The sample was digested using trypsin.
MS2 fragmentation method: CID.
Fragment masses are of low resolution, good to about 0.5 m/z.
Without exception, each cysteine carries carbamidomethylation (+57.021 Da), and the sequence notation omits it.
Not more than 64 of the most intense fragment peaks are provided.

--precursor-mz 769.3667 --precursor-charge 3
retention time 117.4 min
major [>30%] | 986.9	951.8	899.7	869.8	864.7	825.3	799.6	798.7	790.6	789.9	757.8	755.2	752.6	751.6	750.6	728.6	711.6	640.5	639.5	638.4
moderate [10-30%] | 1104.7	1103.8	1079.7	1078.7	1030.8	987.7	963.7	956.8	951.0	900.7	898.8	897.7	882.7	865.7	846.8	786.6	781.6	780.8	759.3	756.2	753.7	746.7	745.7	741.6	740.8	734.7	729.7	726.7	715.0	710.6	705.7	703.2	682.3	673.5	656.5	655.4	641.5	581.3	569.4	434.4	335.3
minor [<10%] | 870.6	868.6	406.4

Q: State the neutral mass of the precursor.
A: 2305.078 Da. Working: subtract the proton mass 1.00728 from the m/z, then multiply by 3.

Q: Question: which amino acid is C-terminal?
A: Residue: lysine (K).

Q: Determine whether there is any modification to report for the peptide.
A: Yes, it carries oxidation on M4.

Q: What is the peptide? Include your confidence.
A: VASM(+15.99)PLISSTCDMVSAAYASTK
Confidence: 0.95
Lower-ranked matches: VASMPLISSTCDM(+15.99)VSAAYASTK 0.05

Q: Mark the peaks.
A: 335.3 is y3 | 406.4 is y4 | 569.4 is y5 | 640.5 is y6 | 641.5 is y6+i | 703.2 is y13(2+) | 705.7 is b13(2+) | 710.6 is b7-H2O | 711.6 is y7 | 728.6 is b7 | 729.7 is b7+i | 746.7 is y14(2+) | 755.2 is b14(2+) | 789.9 is y15(2+) | 798.7 is b15(2+) or y8 | 825.3 is b16-H2O(2+) | 846.8 is y16(2+) | 869.8 is b17(2+) | 897.7 is y9 | 898.8 is y9+i | 951.0 is b18(2+) | 951.8 is y18(2+) | 986.9 is b19(2+)

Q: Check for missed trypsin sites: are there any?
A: Missed sites: 0.

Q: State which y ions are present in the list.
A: y3, y4, y5, y6, y7, y9, y13, y14, y15, y16 and y18.

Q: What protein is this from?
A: Perilipin-3 (PLIN3, O60664), residues 29 to 50.

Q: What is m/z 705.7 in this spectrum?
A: The peak at m/z 705.7 comes from b13(2+), that is, the first 13 residues (VASMPLISSTCDM), charge 2+.